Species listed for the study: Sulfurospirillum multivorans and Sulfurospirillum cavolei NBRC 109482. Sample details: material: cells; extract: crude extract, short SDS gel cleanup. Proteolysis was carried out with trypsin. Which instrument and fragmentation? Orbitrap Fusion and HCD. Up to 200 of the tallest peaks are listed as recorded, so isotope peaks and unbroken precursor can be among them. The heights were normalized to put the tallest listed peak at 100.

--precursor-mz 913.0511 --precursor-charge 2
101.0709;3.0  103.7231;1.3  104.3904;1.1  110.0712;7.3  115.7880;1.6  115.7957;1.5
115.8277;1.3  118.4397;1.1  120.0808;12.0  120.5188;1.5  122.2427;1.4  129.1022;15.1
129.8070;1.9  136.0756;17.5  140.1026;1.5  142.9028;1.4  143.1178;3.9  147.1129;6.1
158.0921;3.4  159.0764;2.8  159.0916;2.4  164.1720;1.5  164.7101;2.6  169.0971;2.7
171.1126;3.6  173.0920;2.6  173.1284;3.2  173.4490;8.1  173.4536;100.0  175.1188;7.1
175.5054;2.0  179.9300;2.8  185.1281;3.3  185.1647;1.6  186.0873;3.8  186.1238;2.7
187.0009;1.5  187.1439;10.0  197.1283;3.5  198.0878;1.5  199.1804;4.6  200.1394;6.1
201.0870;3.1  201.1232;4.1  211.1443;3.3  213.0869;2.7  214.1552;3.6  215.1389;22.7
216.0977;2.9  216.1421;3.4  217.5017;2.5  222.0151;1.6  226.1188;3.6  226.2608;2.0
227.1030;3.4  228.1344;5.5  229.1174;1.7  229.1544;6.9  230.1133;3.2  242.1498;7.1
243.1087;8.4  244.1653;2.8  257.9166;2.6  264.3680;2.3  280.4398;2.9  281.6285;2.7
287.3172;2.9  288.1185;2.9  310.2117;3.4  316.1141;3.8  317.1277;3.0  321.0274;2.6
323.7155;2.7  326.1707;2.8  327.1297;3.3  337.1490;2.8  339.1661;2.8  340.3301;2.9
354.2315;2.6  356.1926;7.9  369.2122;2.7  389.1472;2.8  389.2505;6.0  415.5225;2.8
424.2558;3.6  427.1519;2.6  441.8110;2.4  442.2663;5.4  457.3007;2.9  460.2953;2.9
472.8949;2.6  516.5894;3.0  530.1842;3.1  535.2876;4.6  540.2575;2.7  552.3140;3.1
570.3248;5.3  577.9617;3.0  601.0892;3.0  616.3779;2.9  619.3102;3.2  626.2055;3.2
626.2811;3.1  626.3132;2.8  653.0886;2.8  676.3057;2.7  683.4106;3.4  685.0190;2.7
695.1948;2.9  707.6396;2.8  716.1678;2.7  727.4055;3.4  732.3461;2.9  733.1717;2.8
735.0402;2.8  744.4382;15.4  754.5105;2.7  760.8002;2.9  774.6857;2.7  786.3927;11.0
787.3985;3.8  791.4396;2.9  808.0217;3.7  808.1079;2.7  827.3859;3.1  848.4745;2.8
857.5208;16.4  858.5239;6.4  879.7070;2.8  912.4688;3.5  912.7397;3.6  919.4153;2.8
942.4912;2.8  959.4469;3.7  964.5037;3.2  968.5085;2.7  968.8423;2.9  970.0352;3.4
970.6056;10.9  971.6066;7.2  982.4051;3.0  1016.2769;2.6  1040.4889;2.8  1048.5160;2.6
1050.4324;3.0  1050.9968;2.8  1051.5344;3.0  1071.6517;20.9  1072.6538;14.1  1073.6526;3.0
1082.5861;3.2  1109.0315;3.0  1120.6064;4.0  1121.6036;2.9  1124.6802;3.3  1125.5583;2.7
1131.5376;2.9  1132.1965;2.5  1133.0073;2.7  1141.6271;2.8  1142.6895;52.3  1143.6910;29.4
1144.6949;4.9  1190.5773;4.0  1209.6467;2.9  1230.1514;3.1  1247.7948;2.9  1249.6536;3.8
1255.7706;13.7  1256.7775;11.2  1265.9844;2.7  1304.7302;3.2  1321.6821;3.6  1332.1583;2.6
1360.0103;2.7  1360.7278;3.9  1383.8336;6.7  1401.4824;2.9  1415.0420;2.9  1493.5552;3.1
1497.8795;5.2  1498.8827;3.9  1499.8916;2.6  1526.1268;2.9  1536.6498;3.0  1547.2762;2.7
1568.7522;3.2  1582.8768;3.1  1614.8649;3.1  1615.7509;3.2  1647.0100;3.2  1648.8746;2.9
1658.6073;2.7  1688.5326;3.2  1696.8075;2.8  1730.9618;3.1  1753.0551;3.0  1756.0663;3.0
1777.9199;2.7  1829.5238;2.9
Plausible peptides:
- TLLNQIATLIQNLTLR 0.99
Theoretical neutral mass: 1824.0833 Da; Share of listed intensity explained: 34%; Neutral mass: 1824.088 Da; Residues the ladder does not order: T1-L2, N12-L13, T14-L15
Peak assignments: y1 175.12; y3 389.25; y5 616.38; y6 744.44; y7 857.52; y8 970.61; y9 1071.65; y10 1142.69; y11 1255.77; y12 1383.83; y13 1497.88; b2 215.14; b4 442.27; b5 570.32; b6 683.41; y1-NH3 158.09; y6-NH3 727.41; y10-H2O 1124.68; b2-H2O 197.13; b3-H2O 310.21; b4-H2O 424.26; b5-H2O 552.31; a2 187.14; int(LNQ) 356.19; immonium Q 101.07; b2+i 216.14; y7+i 858.52; y8+i 971.61; y9+i 1072.65; y9+2i 1073.65; y10+i 1143.69; y10+2i 1144.69; y11+i 1256.78; y13+i 1498.88; y13+2i 1499.89